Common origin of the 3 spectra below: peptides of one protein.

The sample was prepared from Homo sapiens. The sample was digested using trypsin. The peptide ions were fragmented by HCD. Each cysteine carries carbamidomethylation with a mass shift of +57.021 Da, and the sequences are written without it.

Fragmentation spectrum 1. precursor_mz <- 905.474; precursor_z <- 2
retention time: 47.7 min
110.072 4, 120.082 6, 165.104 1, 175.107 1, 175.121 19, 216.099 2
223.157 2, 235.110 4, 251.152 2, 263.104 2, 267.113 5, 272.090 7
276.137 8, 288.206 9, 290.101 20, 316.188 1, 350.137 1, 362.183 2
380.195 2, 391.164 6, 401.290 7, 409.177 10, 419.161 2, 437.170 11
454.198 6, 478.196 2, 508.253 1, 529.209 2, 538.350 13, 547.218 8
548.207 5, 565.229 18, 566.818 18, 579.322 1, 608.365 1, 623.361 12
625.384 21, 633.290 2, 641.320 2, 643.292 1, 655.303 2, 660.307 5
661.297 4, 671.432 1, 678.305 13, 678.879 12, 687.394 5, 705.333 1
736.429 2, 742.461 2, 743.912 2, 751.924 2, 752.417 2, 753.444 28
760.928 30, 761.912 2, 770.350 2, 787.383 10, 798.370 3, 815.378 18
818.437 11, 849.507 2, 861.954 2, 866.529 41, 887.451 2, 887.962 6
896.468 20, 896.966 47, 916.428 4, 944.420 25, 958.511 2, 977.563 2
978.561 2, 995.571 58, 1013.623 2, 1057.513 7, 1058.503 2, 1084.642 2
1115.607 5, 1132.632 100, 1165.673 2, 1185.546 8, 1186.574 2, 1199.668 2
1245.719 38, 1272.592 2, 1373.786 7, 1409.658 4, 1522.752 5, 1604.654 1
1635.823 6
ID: SSDFQLHELQSHLLR - near certain
Peak assignments: 110.072 (immonium H); 120.082 (immonium F); 175.121 (y(1)); 216.099 (internal-QS); 223.157 (internal-LH-CO); 235.110 (internal-DF-CO); 251.152 (internal-LH); 263.104 (internal-DF); 267.113 (internal-HE); 272.090 (b(3)-H2O); 276.137 (internal-FQ); 288.206 (y(2)); 290.101 (b(3)); 350.137 (internal-SDF); 362.183 (internal-LHE-H2O); 380.195 (internal-LHE); 391.164 (internal-DFQ); 401.290 (y(3)); 409.177 (a(4)); 419.161 (b(4)-H2O); 437.170 (b(4)); 478.196 (internal-SDFQ); 508.253 (internal-QLHE); 538.350 (y(4)); 547.218 (b(5)-H2O); 548.207 (b(5)-NH3); 565.229 (b(5)); 566.818 (y(9)^2+); 608.365 (y(5)-NH3); 623.361 (y(10)^2+); 625.384 (y(5)); 660.307 (b(6)-H2O); 661.297 (b(6)-NH3); 678.879 (y(11)-NH3^2+); 687.394 (y(11)^2+); 705.333 (b(12)^2+); 751.924 (y(12)-H2O^2+); 752.417 (y(12)-NH3^2+); 753.444 (y(6)); 760.928 (y(12)^2+); 787.383 (a(7)); 815.378 (b(7)); 818.437 (y(13)^2+); 849.507 (y(7)-NH3); 861.954 (y(14)^2+); 866.529 (y(7)); 896.468 (prec-H2O^2+); 896.966 (prec-NH3^2+); 916.428 (a(8)); 944.420 (b(8)); 977.563 (y(8)-H2O); 978.561 (y(8)-H2O M+1); 995.571 (y(8)); 1057.513 (b(9)); 1115.607 (y(9)-NH3); 1132.632 (y(9)); 1245.719 (y(10)); 1272.592 (b(11)); 1373.786 (y(11)); 1409.658 (b(12)); 1522.752 (b(13)); 1635.823 (b(14))

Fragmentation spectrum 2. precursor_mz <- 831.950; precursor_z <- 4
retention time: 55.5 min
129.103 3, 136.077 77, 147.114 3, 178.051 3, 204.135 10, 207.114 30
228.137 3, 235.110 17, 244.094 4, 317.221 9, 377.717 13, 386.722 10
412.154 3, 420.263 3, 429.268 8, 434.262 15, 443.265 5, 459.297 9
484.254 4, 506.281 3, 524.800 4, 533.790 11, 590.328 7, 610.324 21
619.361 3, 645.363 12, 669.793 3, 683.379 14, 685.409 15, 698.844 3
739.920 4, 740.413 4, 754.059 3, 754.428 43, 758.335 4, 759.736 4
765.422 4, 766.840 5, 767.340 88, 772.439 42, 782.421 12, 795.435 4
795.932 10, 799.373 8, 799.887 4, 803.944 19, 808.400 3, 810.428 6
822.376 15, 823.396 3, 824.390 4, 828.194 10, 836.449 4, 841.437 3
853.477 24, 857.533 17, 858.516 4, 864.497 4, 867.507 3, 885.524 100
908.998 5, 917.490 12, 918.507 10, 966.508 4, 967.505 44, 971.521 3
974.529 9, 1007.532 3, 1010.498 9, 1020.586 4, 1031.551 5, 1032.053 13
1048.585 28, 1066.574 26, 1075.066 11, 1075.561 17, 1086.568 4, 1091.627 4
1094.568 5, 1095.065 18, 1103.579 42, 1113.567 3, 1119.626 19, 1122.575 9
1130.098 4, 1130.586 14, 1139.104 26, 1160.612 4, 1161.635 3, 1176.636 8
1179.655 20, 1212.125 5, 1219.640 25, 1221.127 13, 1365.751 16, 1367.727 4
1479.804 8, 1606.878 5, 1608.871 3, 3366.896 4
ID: IRVSTGASLYAGSNNQVQLWLVGQHGEAALGK - near certain
Peak assignments: 129.103 (y(1)-H2O); 136.077 (immonium Y); 147.114 (y(1)); 204.135 (y(2)); 207.114 (internal-YA-CO); 228.137 (internal-QV); 235.110 (internal-YA); 317.221 (y(3)); 377.717 (b(8)-H2O^2+); 386.722 (b(8)^2+); 434.262 (b(9)-H2O^2+); 443.265 (b(9)^2+); 459.297 (y(5)); 484.254 (y(10)^2+); 524.800 (b(10)^2+); 533.790 (y(11)^2+); 590.328 (y(12)^2+); 645.363 (y(7)); 683.379 (y(13)^2+); 685.409 (b(7)); 739.920 (y(14)^2+); 754.428 (b(8)-H2O); 759.736 (y(22)^3+); 772.439 (b(8)); 782.421 (y(8)); 795.435 (y(15)-NH3^2+); 803.944 (y(15)^2+); 853.477 (y(16)^2+); 867.507 (b(9)-H2O); 885.524 (b(9)); 908.998 (y(17)-NH3^2+); 967.505 (y(10)); 971.521 (b(19)-H2O^2+); 974.529 (y(18)^2+); 1020.586 (a(10)); 1031.551 (y(19)^2+); 1048.585 (b(10)); 1066.574 (y(11)); 1075.066 (y(20)^2+); 1075.561 (y(20)^2+ M+1); 1091.627 (a(11)); 1094.568 (y(21)-H2O^2+); 1095.065 (y(21)-NH3^2+); 1103.579 (y(21)^2+); 1119.626 (b(11)); 1130.098 (b(21)^2+); 1130.586 (y(22)-NH3^2+); 1139.104 (y(22)^2+); 1161.635 (y(12)-H2O); 1176.636 (b(12)); 1179.655 (y(12)); 1212.125 (y(23)-NH3^2+); 1365.751 (y(13)); 1606.878 (y(15))

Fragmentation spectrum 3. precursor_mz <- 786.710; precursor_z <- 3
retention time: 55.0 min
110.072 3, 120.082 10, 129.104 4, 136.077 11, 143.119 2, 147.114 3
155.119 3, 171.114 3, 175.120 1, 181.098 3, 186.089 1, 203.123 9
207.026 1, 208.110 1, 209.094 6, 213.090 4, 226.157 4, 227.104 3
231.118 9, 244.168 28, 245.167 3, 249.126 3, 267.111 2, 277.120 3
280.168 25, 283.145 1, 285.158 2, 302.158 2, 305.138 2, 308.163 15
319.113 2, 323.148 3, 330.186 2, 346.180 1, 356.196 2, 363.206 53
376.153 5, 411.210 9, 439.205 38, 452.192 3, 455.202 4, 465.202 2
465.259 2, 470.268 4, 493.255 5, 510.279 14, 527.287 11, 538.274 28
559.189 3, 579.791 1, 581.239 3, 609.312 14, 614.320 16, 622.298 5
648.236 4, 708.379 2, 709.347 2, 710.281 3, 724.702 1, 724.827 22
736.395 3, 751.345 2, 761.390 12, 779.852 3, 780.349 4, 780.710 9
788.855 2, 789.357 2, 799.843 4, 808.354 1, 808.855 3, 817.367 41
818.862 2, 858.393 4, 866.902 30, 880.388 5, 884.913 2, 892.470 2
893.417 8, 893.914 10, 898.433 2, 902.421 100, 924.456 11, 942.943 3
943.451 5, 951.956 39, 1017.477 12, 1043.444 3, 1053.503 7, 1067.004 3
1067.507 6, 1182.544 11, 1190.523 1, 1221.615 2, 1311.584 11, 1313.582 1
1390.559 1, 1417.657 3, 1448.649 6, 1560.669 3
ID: QPVMVAVGQHEEEYFSGPEPK - very likely
Peak assignments: 110.072 (immonium H); 120.082 (immonium F); 129.104 (y(1)-H2O); 136.077 (immonium Y); 143.119 (internal-VA-CO); 147.114 (y(1)); 171.114 (internal-VA); 186.089 (internal-GQ); 203.123 (internal-VM-CO); 208.110 (b(2)-H2O); 209.094 (b(2)-NH3); 226.157 (y(2)-H2O); 227.104 (internal-PE); 231.118 (internal-VM); 244.168 (y(2)); 267.111 (internal-HE); 285.158 (internal-VGQ); 302.158 (internal-MVA); 308.163 (b(3)-NH3); 323.148 (internal-GQH); 330.186 (internal-VMV); 356.196 (internal-AVGQ); 439.205 (b(4)-NH3); 452.192 (internal-GQHE); 470.268 (y(4)); 527.287 (y(5)); 538.274 (b(5)-NH3); 579.791 (b(11)-H2O^2+); 609.312 (b(6)-NH3); 614.320 (y(6)); 708.379 (b(7)-NH3); 724.827 (y(12)^2+); 761.390 (y(7)); 779.852 (y(13)-H2O^2+); 780.349 (y(13)-NH3^2+); 780.710 (prec-H2O^3+); 788.855 (y(13)^2+); 789.357 (y(13)^2+ M+1); 808.354 (y(14)-H2O^2+); 808.855 (y(14)-NH3^2+); 817.367 (y(14)^2+); 858.393 (y(15)-NH3^2+); 866.902 (y(15)^2+); 893.417 (y(16)-H2O^2+); 893.914 (y(16)-NH3^2+); 902.421 (y(16)^2+); 924.456 (y(8)); 942.943 (y(17)-H2O^2+); 943.451 (y(17)-NH3^2+); 951.956 (y(17)^2+); 1017.477 (y(18)^2+); 1053.503 (y(9)); 1067.004 (y(19)^2+); 1067.507 (y(19)^2+ M+1); 1182.544 (y(10)); 1311.584 (y(11)); 1417.657 (b(13)-NH3); 1448.649 (y(12))

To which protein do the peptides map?
Polyunsaturated fatty acid lipoxygenase ALOX15 (ALOX15, P16050).

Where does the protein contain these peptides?
IRVSTGASLYAGSNNQVQLWLVGQHGEAALGK (6-37), SSDFQLHELQSHLLR (349-363), QPVMVAVGQHEEEYFSGPEPK (600-620).

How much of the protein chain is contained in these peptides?
68 of 662 residues covered (10%).